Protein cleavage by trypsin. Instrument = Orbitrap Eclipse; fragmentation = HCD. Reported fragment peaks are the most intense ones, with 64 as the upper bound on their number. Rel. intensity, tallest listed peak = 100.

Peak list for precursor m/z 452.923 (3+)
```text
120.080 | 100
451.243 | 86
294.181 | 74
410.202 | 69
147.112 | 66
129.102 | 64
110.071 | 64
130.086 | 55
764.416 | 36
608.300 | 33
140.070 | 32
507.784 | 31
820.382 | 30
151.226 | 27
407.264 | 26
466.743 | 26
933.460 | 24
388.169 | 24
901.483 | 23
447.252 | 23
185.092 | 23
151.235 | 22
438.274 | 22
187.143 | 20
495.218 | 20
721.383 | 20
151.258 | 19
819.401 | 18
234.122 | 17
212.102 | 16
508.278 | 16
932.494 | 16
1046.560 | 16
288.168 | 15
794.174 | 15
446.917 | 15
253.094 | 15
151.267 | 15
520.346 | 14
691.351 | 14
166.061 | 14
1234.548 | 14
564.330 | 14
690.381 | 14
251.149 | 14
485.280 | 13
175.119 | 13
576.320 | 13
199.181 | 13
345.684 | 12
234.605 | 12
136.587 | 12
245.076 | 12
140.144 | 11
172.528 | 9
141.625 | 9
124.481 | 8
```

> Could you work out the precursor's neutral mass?
Computed: 1355.747 Da. Method: (m/z − 1.00728) × 3.

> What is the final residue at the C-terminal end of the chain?
Lysine, symbol K.

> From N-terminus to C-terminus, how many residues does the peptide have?
It has 11 residues.

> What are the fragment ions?
110.071 imm. H, 120.080 imm. F, 129.102 y1-H2O, 130.086 y1-NH3, 147.112 y1, 212.102 b2-H2O, 245.076 DE internal, 251.149 IH internal, 253.094 HD internal, 288.168 b5-H2O++, 294.181 y2, 345.684 b6-H2O++, 407.264 y3, 410.202 b7-H2O++, 438.274 b4-H2O, 446.917 precursor-H2O+++, 447.252 precursor-NH3+++, 451.243 y7++, 466.743 b8-H2O++, 495.218 IHDE internal, 507.784 y8++, 520.346 y4, 564.330 y9++, 576.320 b5-NH3, 691.351 b6-NH3, 764.416 y6, 819.401 b7-H2O, 820.382 b7-NH3, 901.483 y7, 932.494 b8-H2O, 933.460 b8-NH3, 1046.560 b9-NH3

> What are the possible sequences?
QTLIHDELLFK
ID confidence: 99%

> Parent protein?
Serine/threonine-protein phosphatase (AT9943_LOCUS11533, A0A7G2EP35), residues 523 to 533 (not unique: other genes encoding it, 2).

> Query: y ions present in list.
y1, y2, y3, y4, y6, y7, y8 and y9.

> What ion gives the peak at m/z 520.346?
The identity of the m/z 520.346 peak is y4: the last 4 residues (LLFK), charge 1+.

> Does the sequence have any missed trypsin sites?
None present.